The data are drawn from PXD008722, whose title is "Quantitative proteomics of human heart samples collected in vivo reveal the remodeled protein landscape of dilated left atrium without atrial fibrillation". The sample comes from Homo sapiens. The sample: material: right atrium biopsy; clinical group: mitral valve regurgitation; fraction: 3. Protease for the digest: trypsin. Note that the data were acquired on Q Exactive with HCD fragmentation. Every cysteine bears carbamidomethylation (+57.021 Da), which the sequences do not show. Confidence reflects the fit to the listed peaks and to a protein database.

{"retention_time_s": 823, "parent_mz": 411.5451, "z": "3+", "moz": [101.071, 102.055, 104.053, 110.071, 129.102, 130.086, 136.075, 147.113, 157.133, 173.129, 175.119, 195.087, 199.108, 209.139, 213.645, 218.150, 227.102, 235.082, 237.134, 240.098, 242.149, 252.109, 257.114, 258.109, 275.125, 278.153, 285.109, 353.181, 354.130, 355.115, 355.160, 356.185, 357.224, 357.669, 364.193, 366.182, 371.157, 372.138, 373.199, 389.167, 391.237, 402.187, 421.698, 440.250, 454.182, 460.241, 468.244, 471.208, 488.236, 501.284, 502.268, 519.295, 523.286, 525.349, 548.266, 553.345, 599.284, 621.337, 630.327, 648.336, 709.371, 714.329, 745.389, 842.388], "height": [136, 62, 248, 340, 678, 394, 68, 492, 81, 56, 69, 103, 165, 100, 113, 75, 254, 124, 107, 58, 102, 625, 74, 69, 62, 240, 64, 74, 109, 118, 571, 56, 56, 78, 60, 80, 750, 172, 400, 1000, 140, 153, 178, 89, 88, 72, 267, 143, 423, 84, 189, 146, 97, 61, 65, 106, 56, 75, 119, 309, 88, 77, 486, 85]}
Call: NHHVPEQLMK
Probability correct: 99%
PTMs: none
Chemical formula: C53H85N17O15S
Theoretical neutral mass: 1231.6132 Da
Error: +0.2 ppm
Matched intensity: 84%
Cleavages seen: 8 of 9
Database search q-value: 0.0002
Organism: Homo sapiens
Order not fixed by the main ion series: N1-H2
Fragment assignments:
147.113	y1
278.153	y2
391.237	y3
519.295	y4
648.336	y5
745.389	y6
373.199	y6++
252.109	b2
389.167	b3
195.087	b3++
488.236	b4
714.329	b6
357.669	b6++
842.388	b7
421.698	b7++
129.102	y1-H2O
130.086	y1-NH3
501.284	y4-H2O
502.268	y4-NH3
630.327	y5-H2O
364.193	y6-H2O++
235.082	b2-NH3
371.157	b3-H2O
372.138	b3-NH3
471.208	b4-NH3
460.241	a4
199.108	internal PE-CO
209.139	internal HV-CO
227.102	internal PE
237.134	internal HV
240.098	internal EQ-H2O
242.149	internal QL
258.109	internal EQ
275.125	internal HH
355.160	internal PEQ
468.244	internal PEQL
599.284	internal PEQLM
101.071	Q immonium
102.055	E immonium
104.053	M immonium
110.071	H immonium